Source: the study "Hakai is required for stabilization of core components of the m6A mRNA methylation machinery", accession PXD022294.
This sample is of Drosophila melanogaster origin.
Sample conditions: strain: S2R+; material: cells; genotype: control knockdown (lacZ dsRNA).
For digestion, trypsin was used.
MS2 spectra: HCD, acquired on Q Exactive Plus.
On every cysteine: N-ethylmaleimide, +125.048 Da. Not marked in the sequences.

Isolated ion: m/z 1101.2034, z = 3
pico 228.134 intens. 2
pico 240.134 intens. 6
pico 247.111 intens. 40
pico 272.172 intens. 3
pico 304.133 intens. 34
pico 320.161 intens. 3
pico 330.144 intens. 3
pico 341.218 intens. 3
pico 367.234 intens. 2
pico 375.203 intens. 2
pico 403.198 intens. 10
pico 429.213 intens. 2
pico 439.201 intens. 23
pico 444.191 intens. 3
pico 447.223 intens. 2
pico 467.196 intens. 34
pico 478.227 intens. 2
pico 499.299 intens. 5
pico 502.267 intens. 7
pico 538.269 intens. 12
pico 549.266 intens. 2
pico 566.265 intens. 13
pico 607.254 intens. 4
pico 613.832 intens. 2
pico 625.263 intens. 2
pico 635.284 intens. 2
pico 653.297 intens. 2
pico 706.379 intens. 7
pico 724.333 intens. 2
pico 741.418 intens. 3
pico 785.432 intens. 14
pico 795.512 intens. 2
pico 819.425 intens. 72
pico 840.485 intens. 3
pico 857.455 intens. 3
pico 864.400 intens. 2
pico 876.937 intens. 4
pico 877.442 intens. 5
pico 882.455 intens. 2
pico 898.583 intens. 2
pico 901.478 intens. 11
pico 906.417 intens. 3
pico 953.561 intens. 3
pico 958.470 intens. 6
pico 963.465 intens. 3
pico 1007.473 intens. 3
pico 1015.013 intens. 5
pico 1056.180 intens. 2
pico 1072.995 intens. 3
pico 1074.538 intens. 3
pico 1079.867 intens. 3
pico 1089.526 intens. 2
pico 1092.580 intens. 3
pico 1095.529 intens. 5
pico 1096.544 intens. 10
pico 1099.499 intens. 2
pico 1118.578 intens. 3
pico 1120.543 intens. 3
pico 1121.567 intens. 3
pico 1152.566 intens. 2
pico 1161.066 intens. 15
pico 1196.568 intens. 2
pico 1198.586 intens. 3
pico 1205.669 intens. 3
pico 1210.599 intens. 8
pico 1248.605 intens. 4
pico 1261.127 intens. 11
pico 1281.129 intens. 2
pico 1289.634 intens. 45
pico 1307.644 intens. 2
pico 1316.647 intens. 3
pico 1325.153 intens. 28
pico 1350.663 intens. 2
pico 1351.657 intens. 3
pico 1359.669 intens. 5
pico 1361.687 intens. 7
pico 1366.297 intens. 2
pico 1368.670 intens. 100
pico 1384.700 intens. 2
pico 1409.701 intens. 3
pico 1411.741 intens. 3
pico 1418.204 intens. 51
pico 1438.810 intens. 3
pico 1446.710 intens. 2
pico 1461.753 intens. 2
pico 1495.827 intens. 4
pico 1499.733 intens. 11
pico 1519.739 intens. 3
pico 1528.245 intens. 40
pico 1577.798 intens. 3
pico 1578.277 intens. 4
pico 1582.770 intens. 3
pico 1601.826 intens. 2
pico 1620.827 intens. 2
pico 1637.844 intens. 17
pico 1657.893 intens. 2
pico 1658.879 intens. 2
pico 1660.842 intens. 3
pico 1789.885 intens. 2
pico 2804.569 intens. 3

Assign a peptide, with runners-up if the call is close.
M(+15.99)VGYVSAGTVEYLYDPEGRYFFLELNPR
Conf.: almost certain

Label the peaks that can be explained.
228.134 int LN
240.134 b3-64
247.111 b2
272.172 y2
304.133 b3
320.161 int VGY
403.198 b4-64
439.201 a4
467.196 b4
499.299 y4
502.267 b5-64
538.269 a5
566.265 b5
635.284 b6-18
653.297 b6
706.379 y11(2+)
724.333 b7
819.425 y13(2+)
864.400 b9-18
876.937 y14(2+)
877.442 y14(2+) iso1
958.470 y15(2+)
963.465 b10-18
1015.013 y16(2+)
1079.867 parent-64(3+)
1095.529 parent-17(3+)
1096.544 y17(2+)
1161.066 y18(2+)
1210.599 y19(2+)
1261.127 y20(2+)
1281.129 y21-17(2+)
1289.634 y21(2+)
1316.647 y22-17(2+)
1325.153 y22(2+)
1359.669 y23-18(2+)
1368.670 y23(2+)
1409.701 y24-17(2+)
1411.741 y11
1418.204 y24(2+)
1499.733 y25(2+)
1519.739 y26-17(2+)
1528.245 y26(2+)
1620.827 y13-17
1637.844 y13

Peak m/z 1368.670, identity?
The peak at m/z 1368.670 is the ion y23(2+), which here means the last 23 residues (SAGTVEYLYDPEGRYFFLELNPR), charge 2+.

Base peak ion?
The peak at m/z 1368.670 belongs to y23(2+), i.e. the last 23 residues (SAGTVEYLYDPEGRYFFLELNPR), charge 2+.